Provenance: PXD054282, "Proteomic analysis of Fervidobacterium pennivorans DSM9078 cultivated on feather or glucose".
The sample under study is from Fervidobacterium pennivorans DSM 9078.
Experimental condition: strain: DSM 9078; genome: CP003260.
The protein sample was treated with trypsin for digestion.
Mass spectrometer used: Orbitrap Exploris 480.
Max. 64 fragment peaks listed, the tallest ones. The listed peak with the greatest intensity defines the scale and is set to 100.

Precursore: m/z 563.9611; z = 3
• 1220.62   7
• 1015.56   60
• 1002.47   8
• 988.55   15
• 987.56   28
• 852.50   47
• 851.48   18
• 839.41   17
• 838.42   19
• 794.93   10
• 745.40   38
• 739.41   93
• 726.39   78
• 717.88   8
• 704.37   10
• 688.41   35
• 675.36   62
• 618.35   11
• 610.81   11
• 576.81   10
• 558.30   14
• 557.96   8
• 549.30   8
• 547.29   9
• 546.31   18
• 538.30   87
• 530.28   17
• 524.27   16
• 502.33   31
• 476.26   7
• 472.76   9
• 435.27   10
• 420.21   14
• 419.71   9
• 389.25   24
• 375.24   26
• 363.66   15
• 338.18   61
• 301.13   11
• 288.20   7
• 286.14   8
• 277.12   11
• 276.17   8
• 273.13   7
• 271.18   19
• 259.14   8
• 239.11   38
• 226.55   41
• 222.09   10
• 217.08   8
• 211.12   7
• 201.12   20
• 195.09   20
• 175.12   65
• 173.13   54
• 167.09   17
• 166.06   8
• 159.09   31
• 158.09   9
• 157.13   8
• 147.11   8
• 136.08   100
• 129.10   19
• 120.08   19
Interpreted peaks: 136.08 Y immonium | 726.39 y11++ | 175.12 y1 | 239.11 b2 | 688.41 y5 | 502.33 y4 | 159.09 W immonium | 389.25 y3 | 271.18 y2-NH3 | 851.48 y6 | 839.41 b7 | 530.28 y12+++ | 363.66 b6++ | 420.21 b7++ | 558.30 precursor-H2O+++ 13C | 618.35 y9++ | 794.93 y12++ | 158.09 y1-NH3 | 717.88 y11-NH3++ | 557.96 precursor-H2O+++ | 1002.47 b8 | 211.12 a2 | 288.20 y2
Shortlist:
- THTDRDIYWITIR [secure, 99%]
Molecular formula: C76H116N22O22 | Matched intensity: 38% | Backbone bonds with an ion: 10 of 12 | From protein: DNA-directed RNA polymerase subunit beta' (rpoC, H9UF08) | Neutral mass: 1688.861 Da | Residues the ladder does not order: T3-D4, R5-D6
Likely co-fragmented peptide: TVLRPGDIYHYVTR (3+, m/z 563.97): 201.12 b2 | 276.17 y2 | 375.24 y3 | 538.30 y4 | 675.36 y5 | 739.41 b7 | 838.42 y6 | 852.50 b8 | 1015.56 b9